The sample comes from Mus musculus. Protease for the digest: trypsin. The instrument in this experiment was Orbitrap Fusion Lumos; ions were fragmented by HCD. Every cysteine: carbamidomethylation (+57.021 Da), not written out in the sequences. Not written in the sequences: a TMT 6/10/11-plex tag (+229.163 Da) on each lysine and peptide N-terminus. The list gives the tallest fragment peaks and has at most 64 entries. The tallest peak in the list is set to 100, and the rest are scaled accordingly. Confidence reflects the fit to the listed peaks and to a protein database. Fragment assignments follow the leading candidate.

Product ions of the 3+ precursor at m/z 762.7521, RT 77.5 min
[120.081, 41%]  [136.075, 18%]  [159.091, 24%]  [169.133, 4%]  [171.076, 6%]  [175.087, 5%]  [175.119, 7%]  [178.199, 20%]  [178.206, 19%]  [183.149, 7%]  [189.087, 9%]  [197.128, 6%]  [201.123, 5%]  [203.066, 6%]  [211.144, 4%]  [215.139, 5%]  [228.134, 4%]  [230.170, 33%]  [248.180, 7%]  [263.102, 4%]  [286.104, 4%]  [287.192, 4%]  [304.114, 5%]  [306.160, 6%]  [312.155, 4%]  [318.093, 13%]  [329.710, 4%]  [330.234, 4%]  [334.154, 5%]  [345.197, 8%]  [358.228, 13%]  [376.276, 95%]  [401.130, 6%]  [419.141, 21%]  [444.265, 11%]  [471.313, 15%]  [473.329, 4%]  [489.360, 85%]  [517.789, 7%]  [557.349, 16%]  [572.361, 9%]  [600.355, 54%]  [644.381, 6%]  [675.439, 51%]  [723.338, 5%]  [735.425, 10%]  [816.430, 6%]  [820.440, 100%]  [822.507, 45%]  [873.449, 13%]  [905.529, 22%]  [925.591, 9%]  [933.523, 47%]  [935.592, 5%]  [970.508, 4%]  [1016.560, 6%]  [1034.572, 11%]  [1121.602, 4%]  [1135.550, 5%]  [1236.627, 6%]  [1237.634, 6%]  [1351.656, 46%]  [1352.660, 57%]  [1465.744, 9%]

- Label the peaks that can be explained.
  [(376.276, "y(1) +K"), (489.360, "y(2) +L"), (675.439, "y(3) +W"), (822.507, "y(4) +F"), (935.592, "y(5) +I"), (287.192, "b(1) +G"), (358.228, "b(2) +A"), (471.313, "b(3) +L"), (600.355, "b(4) +E"), (820.440, "b(6) +YG"), (933.523, "b(7) +I"), (1034.572, "b(8) +T"), (1121.602, "b(9) +S"), (1236.627, "b(10) +D"), (1351.656, "b(11) +D"), (329.710, "y(3)-NH3²⁺"), (1016.560, "b(8)-H2O"), (330.234, "a(2)"), (572.361, "a(4)"), (905.529, "a(7)"), (171.076, "internal-TS-H2O"), (189.087, "internal-TS"), (197.128, "internal-IT-H2O"), (203.066, "internal-SD"), (215.139, "internal-IT"), (286.104, "internal-TSD-H2O"), (304.114, "internal-TSD"), (306.160, "internal-FW-CO"), (318.093, "internal-SDD"), (334.154, "internal-FW"), (419.141, "internal-TSDD"), (120.081, "F immonium"), (136.075, "Y immonium"), (159.091, "W immonium"), (230.170, "intact tag"), (1237.634, "b(10) iso1"), (1352.660, "b(11) iso1")]

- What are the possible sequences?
  GALEYGITSDDIFWLK - high, 99%

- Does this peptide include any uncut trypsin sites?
  No.

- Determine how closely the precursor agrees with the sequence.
  The m/z calculates to 762.7523, so the error is -0.2 ppm.

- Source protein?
  Thioredoxin reductase 2, mitochondrial (Txnrd2, Q9JLT4), residues 200 to 215.

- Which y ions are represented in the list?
  y1, y2, y3, y4 and y5.